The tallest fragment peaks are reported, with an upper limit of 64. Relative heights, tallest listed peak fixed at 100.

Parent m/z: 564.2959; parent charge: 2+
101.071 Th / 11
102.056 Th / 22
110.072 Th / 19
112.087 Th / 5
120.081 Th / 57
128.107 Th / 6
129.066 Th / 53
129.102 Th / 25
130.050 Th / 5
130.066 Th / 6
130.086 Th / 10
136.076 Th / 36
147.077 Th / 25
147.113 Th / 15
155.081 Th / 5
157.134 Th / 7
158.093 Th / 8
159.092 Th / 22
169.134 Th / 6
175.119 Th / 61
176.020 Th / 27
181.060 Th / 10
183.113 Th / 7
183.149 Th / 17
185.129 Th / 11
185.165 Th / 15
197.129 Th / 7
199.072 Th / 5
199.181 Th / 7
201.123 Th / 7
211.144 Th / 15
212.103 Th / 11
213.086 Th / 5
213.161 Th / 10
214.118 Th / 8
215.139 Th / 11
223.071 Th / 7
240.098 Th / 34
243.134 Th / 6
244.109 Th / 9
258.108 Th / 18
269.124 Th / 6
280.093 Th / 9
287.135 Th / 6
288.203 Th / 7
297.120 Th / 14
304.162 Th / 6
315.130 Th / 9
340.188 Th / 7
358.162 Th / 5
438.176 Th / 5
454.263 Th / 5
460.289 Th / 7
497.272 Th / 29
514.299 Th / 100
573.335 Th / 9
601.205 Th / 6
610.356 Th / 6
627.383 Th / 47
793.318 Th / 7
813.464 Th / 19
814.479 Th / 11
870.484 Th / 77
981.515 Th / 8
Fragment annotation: 175.119 -> y1; 304.162 -> y2; 514.299 -> y4; 627.383 -> y5; 813.464 -> y6; 870.484 -> y7; 130.050 -> b1; 258.108 -> b2; 315.130 -> b3; 158.093 -> y1-NH3; 497.272 -> y4-NH3; 610.356 -> y5-NH3; 981.515 -> y8-NH3; 240.098 -> b2-H2O; 297.120 -> b3-H2O; 102.056 -> a1; 287.135 -> a3; 183.149 -> LP-CO internal; 211.144 -> LP internal; 215.139 -> LE-CO internal; 243.134 -> LE internal; 244.109 -> GW internal; 340.188 -> PLE internal; 101.071 -> imm Q; 112.087 -> imm R-NH3; 159.092 -> imm W
Best match: [+42.0106]-SQGWLPLER
P(correct): 0.99
Elemental formula: C51H78N14O15; Theoretical neutral mass: 1126.5771 Da; Share of listed intensity explained: 54%; Taxon: Homo sapiens; Precursor neutral mass: 1126.577 Da

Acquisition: The sample was prepared from Homo sapiens. Recorded for this sample: material: ejaculated spermatozoa. Proteolysis was carried out with trypsin. Fragmented using HCD.